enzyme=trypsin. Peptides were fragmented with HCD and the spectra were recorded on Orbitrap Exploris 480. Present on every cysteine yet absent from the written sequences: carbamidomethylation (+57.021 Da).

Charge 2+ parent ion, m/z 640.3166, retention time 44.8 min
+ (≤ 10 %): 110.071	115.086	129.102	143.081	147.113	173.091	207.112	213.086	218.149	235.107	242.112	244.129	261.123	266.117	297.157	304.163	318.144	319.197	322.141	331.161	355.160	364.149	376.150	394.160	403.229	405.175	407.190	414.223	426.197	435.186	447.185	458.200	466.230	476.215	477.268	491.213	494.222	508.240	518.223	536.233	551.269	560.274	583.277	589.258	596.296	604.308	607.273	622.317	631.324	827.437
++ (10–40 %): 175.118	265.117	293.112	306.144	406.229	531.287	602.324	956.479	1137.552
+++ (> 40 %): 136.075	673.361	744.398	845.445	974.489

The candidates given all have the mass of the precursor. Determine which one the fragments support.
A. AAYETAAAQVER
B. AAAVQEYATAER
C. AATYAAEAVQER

The answer is A, AAYETAAAQVER.

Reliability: high, 99%
Marked peaks: 136.075 (imm Y); 845.445 (y(8)+); 673.361 (y(6)+); 744.398 (y(7)+); 974.489 (y(9)+); 602.324 (y(5)+); 293.112 (int(YE)); 306.144 (b(3)+); 531.287 (y(4)+); 265.117 (int(YE-CO)); 1137.552 (y(10)+); 956.479 (y(9)-H2O+); 175.118 (y(1)+); 115.086 (a(2)+); 143.081 (b(2)+); 560.274 (y(10)-H2O++); 235.107 (int(AY)); 403.229 (y(3)+); 435.186 (b(4)+); 207.112 (int(AY-CO)); 394.160 (int(YET)); 518.223 (b(5)-H2O+); 376.150 (int(YET-H2O)); 304.163 (y(2)+); 536.233 (b(5)+); 589.258 (b(6)-H2O+); 407.190 (a(4)+); 364.149 (int(AYE)); 607.273 (b(6)+); 414.223 (y(8)-H2O++); 173.091 (int(TA)); 244.129 (int(TAA)); 827.437 (y(8)-H2O+); 508.240 (a(5)+)